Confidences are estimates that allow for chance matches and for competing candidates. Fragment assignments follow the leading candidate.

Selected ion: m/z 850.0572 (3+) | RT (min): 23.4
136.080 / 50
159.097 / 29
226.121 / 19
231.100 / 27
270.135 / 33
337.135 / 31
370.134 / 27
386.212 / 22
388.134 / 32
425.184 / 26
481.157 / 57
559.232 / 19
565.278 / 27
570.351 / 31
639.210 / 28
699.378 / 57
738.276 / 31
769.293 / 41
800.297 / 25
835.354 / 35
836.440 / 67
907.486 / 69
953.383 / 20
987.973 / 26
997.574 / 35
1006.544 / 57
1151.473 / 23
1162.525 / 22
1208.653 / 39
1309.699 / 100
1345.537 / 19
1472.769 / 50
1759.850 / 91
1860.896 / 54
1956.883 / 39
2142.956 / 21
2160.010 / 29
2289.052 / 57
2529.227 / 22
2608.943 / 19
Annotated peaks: a(2) 231.100, y(3) 386.212, b(3) 388.134, y(6) 699.378, y(7) 836.440, y(18)(2+) 987.973, y(9) 1006.544, y(16) 1759.850, y(17) 1860.896
What it could be: {"EEEWNTGETYTCVVAHEALPNR": 0.90}
Precursor mass error: +6.3 ppm
Share of listed intensity explained: 29%
Bonds covered: 8 of 21
Neutral mass: 2547.150 Da
Residues the ladder does not order: G7-V13, V14-A15, E17-L19, P20-R22

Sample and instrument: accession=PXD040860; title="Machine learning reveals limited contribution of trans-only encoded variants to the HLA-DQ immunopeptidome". Sample source (organism): Homo sapiens. Conditions of this sample: run type: fraction series; strain: IHW09093; material: HLA-homozygous B lymphoblastoid cells; medium: RPMI with 15% fetal bovine serum and sodium pyruvate; extract: HLA-DQ-bound peptides (SPVL3 antibody affinity eluate); fraction: RP-HPLC fraction 23. Which protease was used? None; the peptides were measured undigested. These spectra were measured on TripleTOF 5600.